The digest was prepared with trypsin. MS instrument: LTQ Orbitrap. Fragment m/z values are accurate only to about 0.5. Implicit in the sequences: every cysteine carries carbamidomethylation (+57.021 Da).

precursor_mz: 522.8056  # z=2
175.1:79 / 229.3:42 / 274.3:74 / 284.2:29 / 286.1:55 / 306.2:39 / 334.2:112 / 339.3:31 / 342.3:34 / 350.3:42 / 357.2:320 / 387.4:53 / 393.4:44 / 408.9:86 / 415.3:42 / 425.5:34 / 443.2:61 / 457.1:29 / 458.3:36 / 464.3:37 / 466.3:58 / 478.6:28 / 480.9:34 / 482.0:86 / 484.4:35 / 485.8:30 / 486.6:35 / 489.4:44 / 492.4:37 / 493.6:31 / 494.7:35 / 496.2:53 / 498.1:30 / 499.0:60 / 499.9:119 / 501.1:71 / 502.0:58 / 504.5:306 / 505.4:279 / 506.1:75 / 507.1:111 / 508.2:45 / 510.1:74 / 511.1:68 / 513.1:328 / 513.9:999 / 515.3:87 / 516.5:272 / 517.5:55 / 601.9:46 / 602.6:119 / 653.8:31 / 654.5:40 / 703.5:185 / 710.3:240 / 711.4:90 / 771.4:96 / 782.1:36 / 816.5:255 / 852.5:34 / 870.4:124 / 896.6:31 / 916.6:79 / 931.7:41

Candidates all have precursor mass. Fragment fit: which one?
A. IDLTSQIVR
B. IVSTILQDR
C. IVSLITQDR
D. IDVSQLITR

A, that is, IDLTSQIVR.

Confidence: 99%
Ions assigned: 175.1 y1, 229.3 b2, 274.3 y2, 342.3 b3, 387.4 y3, 408.9 y7++, 443.2 b4, 513.9 parent-H2O++, 515.3 y4, 602.6 y5, 703.5 y6, 771.4 b7, 816.5 y7, 852.5 b8-H2O, 870.4 b8